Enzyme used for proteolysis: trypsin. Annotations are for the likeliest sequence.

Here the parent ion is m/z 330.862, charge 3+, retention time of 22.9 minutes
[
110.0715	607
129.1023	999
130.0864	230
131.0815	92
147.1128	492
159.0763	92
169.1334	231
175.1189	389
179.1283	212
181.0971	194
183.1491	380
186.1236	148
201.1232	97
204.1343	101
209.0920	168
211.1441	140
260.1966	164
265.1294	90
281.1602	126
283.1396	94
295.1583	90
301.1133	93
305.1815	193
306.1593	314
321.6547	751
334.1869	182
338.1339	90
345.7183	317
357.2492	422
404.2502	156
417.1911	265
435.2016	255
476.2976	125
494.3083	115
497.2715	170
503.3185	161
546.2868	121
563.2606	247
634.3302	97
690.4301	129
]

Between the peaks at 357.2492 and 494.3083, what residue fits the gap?
Gap of 137.0591 observed, consistent with residue mass 137.0589 for histidine (H).

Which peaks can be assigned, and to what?
147.1128 [y1+] | 260.1966 [y2+] | 357.2492 [y3+] | 179.1283 [y3++] | 494.3083 [y4+] | 690.4301 [y6+] | 345.7183 [y6++] | 497.2715 [b5+] | 634.3302 [b6+] | 129.1023 [y1-H2O+] | 130.0864 [y1-NH3+] | 476.2976 [y4-H2O+] | 283.1396 [b3-H2O+] | 334.1869 [internal PVH] | 110.0715 [immonium H]

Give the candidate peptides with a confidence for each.
DGKPVHPIK (prob. 99%)